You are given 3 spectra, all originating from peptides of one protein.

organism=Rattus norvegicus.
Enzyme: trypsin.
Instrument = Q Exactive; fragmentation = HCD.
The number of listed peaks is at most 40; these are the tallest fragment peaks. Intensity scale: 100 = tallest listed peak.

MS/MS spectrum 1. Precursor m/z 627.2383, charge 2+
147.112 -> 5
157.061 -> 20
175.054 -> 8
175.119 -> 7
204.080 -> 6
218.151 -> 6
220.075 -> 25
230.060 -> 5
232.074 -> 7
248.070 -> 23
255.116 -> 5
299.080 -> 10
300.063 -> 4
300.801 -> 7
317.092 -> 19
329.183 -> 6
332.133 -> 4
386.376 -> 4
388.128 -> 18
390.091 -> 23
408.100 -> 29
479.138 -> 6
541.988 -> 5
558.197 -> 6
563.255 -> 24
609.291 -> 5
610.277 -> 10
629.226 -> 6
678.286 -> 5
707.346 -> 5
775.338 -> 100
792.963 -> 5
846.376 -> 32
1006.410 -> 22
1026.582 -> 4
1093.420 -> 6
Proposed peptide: C[Carbamidomethyl]SC[Carbamidomethyl]APDGC[Carbamidomethyl]QAK
Conf.: 99%
Competing matches: none
Annotated peaks: {"147.112": "y1", "204.080": "internal C[Carbamidomethyl]A-CO", "218.151": "y2", "220.075": "a2", "230.060": "b2-H2O", "232.074": "internal C[Carbamidomethyl]A", "248.070": "b2", "329.183": "y3-NH3", "390.091": "b3-H2O", "408.100": "b3", "479.138": "b4", "558.197": "internal PDGC[Carbamidomethyl]Q", "563.255": "y5", "678.286": "y6", "775.338": "y7", "846.376": "y8", "1006.410": "y9", "1093.420": "y10"}

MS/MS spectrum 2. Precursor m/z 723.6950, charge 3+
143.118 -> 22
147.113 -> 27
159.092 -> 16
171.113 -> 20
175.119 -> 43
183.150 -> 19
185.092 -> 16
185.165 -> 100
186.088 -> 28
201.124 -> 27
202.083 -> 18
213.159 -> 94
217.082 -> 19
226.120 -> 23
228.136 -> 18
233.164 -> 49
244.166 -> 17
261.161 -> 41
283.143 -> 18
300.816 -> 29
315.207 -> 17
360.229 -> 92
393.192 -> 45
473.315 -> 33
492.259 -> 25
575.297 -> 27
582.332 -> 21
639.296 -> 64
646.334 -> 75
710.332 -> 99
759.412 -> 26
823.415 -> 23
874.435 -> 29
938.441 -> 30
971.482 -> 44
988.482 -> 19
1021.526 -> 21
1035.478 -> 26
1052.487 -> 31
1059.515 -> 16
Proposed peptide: VIFLVNSGSEANDLAM[Oxidation]VM[Oxidation]AR
Conf.: 99%
Competing matches: none
Annotated peaks: {"175.119": "y1", "185.165": "a2", "186.088": "internal AN", "202.083": "internal NS", "213.159": "b2", "217.082": "internal SE", "233.164": "internal IF-CO", "261.161": "internal IF", "360.229": "b3", "393.192": "y3", "473.315": "b4", "492.259": "y4", "575.297": "y5-CH4SO", "639.296": "y5", "646.334": "y6-CH4SO", "710.332": "y6", "823.415": "y7", "938.441": "y8", "1052.487": "y9"}

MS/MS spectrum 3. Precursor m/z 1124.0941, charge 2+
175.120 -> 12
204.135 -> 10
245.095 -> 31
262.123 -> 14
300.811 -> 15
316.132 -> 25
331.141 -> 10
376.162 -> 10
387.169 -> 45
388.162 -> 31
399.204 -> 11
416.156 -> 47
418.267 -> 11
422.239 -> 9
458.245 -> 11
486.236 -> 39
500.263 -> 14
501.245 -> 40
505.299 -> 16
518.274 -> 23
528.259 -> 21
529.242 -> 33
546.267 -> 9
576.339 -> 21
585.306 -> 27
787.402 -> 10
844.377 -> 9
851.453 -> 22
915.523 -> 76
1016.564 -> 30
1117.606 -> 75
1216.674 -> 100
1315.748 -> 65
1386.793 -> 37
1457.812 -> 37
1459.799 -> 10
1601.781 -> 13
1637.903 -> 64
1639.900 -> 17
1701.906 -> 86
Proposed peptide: GIGNGFPM[Oxidation]AAVVTTPEIASSLAK
Conf.: 99%
Competing matches: none
Annotated peaks: {"245.095": "internal PM[Oxidation]", "316.132": "internal PM[Oxidation]A", "376.162": "internal GNGF", "387.169": "internal PM[Oxidation]AA", "399.204": "b5", "418.267": "y4", "486.236": "internal PM[Oxidation]AAV", "505.299": "y5", "518.274": "a6", "528.259": "b6-H2O", "529.242": "b6-NH3", "546.267": "b6", "576.339": "y6", "585.306": "internal PM[Oxidation]AAVV", "844.377": "b9-NH3", "851.453": "y17^2", "915.523": "y9", "1016.564": "y10", "1117.606": "y11", "1216.674": "y12", "1315.748": "y13", "1386.793": "y14", "1457.812": "y15", "1637.903": "y17-CH4SO", "1701.906": "y17"}

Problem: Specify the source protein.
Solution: Alanine--glyoxylate aminotransferase 2, mitochondrial (Agxt2, Q64565).

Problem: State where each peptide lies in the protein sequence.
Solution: VIFLVNSGSEANDLAMVMAR (161-180), CSCAPDGCQAK (250-260), GIGNGFPMAAVVTTPEIASSLAK (349-371).

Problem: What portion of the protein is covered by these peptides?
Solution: The peptides include 54 of the 512 residues of the protein (11%).